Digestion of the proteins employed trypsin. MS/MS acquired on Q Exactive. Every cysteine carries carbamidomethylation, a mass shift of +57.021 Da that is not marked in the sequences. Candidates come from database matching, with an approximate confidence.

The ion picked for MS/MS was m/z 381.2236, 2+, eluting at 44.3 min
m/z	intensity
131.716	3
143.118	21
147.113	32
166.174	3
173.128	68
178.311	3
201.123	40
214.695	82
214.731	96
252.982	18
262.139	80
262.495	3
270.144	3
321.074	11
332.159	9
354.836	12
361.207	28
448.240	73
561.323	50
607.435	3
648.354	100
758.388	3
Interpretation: LSISVDK - likely, 80%; alternatively VTISVDK - unlikely, 20%
Measured neutral mass: 760.433 Da
Fragment assignments for the leading candidate: 147.113: y1 | 173.128: a2 | 201.123: b2 | 262.139: y2 | 361.207: y3 | 448.240: y4 | 561.323: y5 | 648.354: y6